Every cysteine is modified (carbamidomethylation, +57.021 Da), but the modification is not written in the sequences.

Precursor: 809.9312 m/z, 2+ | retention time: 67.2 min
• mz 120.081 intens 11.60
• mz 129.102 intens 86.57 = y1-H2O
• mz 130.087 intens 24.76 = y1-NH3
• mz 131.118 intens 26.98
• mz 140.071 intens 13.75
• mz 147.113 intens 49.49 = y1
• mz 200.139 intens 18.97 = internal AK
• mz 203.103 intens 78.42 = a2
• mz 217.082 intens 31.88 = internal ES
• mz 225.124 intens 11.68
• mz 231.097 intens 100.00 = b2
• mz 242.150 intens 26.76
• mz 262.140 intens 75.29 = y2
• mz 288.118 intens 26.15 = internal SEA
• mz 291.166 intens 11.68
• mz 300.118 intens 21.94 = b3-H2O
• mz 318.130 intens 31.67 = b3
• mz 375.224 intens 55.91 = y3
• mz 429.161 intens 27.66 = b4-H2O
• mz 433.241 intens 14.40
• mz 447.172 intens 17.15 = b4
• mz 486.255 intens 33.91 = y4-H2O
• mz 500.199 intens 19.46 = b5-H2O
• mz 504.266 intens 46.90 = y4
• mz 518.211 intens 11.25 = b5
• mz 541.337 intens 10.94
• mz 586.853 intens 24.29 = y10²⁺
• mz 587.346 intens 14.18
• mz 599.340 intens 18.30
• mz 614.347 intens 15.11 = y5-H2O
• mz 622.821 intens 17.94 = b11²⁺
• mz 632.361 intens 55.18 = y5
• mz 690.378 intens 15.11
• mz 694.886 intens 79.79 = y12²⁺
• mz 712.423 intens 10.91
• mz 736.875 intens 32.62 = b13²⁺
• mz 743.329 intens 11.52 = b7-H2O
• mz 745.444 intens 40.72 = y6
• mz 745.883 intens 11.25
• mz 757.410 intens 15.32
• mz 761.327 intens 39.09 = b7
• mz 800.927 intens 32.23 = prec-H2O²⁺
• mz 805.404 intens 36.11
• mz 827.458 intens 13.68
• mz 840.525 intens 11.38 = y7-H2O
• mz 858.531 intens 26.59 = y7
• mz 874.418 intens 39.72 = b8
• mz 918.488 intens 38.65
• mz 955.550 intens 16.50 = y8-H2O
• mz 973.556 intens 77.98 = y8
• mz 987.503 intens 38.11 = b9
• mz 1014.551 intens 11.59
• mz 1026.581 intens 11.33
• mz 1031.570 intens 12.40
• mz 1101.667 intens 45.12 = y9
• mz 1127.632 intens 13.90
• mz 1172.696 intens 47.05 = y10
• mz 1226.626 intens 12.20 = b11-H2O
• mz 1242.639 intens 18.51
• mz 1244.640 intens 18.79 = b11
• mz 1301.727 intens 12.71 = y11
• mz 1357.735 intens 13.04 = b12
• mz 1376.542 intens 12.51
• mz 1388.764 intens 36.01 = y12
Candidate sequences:
- TESEAKDIIKELDK (prob. 0.99)
Mods: none; Chemical formula: C69H119N17O27; Theoretical neutral mass: 1617.8461 Da; Precursor error: +1.1 ppm; Backbone bonds with an ion: 12 of 13; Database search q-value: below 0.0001

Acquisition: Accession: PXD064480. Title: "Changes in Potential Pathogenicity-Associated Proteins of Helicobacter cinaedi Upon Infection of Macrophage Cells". The sample was sourced from Helicobacter cinaedi CCUG 18818 = ATCC BAA-847. Protein digestion was performed with trypsin. Run on Q Exactive HF.